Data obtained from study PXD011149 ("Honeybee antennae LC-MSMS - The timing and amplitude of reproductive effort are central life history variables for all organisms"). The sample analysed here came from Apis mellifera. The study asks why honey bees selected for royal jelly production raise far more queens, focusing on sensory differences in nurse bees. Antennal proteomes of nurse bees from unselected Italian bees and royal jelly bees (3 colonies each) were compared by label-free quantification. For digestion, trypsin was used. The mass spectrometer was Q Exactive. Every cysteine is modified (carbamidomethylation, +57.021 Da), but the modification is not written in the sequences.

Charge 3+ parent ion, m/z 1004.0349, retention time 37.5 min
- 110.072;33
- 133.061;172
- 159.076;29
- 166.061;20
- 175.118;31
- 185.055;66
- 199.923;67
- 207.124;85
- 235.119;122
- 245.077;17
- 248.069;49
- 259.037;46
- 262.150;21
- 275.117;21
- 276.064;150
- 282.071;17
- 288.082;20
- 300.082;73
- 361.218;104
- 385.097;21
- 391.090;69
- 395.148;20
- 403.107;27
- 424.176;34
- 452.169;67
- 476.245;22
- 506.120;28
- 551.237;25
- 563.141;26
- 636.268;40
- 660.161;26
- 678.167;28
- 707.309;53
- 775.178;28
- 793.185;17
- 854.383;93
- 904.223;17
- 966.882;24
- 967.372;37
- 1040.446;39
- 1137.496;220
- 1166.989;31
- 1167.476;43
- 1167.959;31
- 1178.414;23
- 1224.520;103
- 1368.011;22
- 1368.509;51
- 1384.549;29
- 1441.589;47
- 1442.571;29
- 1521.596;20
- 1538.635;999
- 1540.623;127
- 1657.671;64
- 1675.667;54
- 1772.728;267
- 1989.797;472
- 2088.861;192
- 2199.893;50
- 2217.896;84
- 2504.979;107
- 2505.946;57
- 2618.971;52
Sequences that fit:
1. DCDDGDDEVGCPHPGCSPGEFACDVSR [confident, 99%]
Modified residues: only the fixed ones
Monoisotopic mass: 3009.0906 Da
Share of listed intensity explained: 80%
Cleavages seen: 24 of 26
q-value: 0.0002
Protein match: Basement membrane-specific heparan sulfate proteoglycan core protein isoform X32 (LOC409722, A0A7M7MMJ1)
Order taken from the database: D1-C2, G19-E20
Interpreted peaks: 175.12 -> y1, 262.15 -> y2, 361.22 -> y3, 476.25 -> y4, 636.27 -> y5, 707.31 -> y6, 854.38 -> y7, 1040.45 -> y9, 1137.50 -> y10, 1224.52 -> y11, 1384.55 -> y12, 1441.59 -> y13, 1538.64 -> y14, 1675.67 -> y15, 1772.73 -> y16, 966.88 -> y17^2, 1989.80 -> y18, 2088.86 -> y19, 2217.90 -> y20, 1166.99 -> y21^2, 2504.98 -> y23, 1368.01 -> y25^2, 276.06 -> b2, 391.09 -> b3, 506.12 -> b4, 563.14 -> b5, 678.17 -> b6, 793.19 -> b7, 1521.60 -> y14-17, 1657.67 -> y15-18, 2199.89 -> y20-18, 660.16 -> b6-18, 775.18 -> b7-18, 904.22 -> b8-18, 248.07 -> a2, 207.12 -> internal-PH-28, 235.12 -> internal-PH, 245.08 -> internal-DE, 288.08 -> internal-DDG, 395.15 -> internal-CPH, 403.11 -> internal-DDGD, 452.17 -> internal-GCPH, 110.07 -> H immonium, 1368.51 -> y25^2 13C